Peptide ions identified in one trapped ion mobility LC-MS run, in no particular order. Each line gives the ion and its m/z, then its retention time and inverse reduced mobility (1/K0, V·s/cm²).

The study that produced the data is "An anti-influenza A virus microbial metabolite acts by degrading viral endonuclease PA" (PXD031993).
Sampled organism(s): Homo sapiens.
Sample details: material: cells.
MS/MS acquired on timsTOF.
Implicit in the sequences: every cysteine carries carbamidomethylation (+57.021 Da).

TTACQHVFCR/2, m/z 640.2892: 10.7 min, 1/K0 0.947
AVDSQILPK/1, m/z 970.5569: 26.8 min, 1/K0 1.131
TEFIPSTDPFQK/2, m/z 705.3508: 53.3 min, 1/K0 0.982
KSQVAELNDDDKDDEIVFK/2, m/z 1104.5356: 33.7 min, 1/K0 1.225
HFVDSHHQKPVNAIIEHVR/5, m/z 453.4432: 18.9 min, 1/K0 0.812
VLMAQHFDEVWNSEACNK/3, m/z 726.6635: 49.9 min, 1/K0 0.955
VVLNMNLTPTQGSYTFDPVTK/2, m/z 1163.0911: 69.5 min, 1/K0 1.301
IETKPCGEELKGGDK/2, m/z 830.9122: 8.0 min, 1/K0 1.044
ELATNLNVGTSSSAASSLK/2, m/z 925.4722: 39.7 min, 1/K0 1.144
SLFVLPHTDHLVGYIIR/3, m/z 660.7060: 70.2 min, 1/K0 0.927
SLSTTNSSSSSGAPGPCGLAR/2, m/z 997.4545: 23.8 min, 1/K0 1.158
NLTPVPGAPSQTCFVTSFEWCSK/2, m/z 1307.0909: 73.8 min, 1/K0 1.324
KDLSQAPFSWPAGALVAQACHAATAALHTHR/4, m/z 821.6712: 76.5 min, 1/K0 1.069
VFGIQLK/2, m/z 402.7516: 47.2 min, 1/K0 0.774
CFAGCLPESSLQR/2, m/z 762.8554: 39.2 min, 1/K0 1.023
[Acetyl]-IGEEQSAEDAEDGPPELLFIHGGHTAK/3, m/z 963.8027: 57.7 min, 1/K0 1.064
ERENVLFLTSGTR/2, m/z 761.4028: 39.5 min, 1/K0 1.027
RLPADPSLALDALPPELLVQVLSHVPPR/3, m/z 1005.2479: 89.5 min, 1/K0 1.230
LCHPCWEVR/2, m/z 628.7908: 24.9 min, 1/K0 0.938
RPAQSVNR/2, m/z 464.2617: 3.5 min, 1/K0 0.793
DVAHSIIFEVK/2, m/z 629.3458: 51.5 min, 1/K0 0.964
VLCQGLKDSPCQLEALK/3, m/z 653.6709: 39.8 min, 1/K0 0.875
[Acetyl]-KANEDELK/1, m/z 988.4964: 13.1 min, 1/K0 1.159
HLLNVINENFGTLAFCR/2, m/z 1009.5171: 71.6 min, 1/K0 1.197
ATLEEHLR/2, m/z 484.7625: 12.4 min, 1/K0 0.840
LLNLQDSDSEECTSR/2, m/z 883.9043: 30.6 min, 1/K0 1.081
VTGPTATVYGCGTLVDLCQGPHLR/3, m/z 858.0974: 56.9 min, 1/K0 1.093
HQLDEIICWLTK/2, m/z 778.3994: 78.3 min, 1/K0 1.047
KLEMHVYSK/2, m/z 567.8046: 11.6 min, 1/K0 0.908
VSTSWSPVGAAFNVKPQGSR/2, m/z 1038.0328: 50.2 min, 1/K0 1.224
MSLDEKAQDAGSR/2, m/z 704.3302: 11.0 min, 1/K0 0.994
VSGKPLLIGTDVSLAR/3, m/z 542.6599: 47.7 min, 1/K0 0.905
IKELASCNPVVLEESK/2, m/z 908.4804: 34.7 min, 1/K0 1.137
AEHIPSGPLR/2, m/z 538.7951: 18.5 min, 1/K0 0.868
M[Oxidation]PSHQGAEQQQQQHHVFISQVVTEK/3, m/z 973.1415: 20.2 min, 1/K0 1.074
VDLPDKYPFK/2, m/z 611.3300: 39.3 min, 1/K0 0.944
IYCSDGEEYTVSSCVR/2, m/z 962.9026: 30.4 min, 1/K0 1.131
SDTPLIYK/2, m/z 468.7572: 26.9 min, 1/K0 0.828
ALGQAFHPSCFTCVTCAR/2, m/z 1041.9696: 43.6 min, 1/K0 1.250
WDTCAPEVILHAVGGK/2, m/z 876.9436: 65.2 min, 1/K0 1.164
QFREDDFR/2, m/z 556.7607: 15.4 min, 1/K0 0.889
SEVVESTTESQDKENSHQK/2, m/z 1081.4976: 7.0 min, 1/K0 1.184
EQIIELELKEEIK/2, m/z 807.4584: 52.9 min, 1/K0 1.086
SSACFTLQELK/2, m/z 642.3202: 44.8 min, 1/K0 0.958
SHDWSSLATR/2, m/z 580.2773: 21.5 min, 1/K0 0.905
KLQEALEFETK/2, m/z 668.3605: 29.9 min, 1/K0 0.985
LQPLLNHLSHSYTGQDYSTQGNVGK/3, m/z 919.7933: 37.7 min, 1/K0 1.015
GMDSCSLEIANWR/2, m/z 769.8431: 53.7 min, 1/K0 1.021
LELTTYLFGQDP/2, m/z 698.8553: 82.7 min, 1/K0 0.983
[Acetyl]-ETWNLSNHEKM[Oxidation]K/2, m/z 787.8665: 17.0 min, 1/K0 1.055
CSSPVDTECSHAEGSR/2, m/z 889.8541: 7.9 min, 1/K0 1.091
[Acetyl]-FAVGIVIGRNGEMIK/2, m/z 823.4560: 65.1 min, 1/K0 1.135
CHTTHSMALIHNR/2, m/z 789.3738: 7.4 min, 1/K0 1.057